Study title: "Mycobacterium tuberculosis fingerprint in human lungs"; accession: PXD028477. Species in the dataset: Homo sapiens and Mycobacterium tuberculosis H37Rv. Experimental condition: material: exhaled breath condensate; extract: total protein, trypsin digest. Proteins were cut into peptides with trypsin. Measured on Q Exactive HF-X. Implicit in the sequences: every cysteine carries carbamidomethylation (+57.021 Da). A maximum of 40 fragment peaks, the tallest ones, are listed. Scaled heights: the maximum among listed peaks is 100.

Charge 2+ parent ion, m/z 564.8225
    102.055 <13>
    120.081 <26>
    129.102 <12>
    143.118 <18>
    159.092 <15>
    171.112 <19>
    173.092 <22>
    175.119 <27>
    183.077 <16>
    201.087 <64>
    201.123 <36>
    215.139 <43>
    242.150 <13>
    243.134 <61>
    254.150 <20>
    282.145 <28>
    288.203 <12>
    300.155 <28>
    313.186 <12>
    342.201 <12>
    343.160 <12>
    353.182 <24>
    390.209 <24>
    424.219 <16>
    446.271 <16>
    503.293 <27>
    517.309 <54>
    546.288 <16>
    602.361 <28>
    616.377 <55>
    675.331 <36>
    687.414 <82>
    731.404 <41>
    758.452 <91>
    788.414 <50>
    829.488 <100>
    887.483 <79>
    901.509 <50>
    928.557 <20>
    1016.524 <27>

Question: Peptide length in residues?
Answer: 12 residues.

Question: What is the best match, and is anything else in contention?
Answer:
- EAVAAAVAASLR (almost certain)

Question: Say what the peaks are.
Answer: {"y1": 175.119, "y2": 288.203, "y4": 446.271, "y5": 517.309, "y6": 616.377, "y7": 687.414, "y8": 758.452, "y9": 829.488, "y10": 928.557, "b2": 201.087, "b3": 300.155, "b2-H2O": 183.077, "b3-H2O": 282.145, "b4-H2O": 353.182, "b5-H2O": 424.219, "a1": 102.055, "a2": 173.092, "internal AV-CO": 143.118, "internal AV": 171.112, "internal SL": 201.123, "internal AVA": 242.150, "internal AVAA": 313.186}
Looks chimeric with: EVGLEVLGSAR/2 at m/z 565.31, with y4 390.209, y5 503.293, y6 602.361, y7 731.404, y9 901.509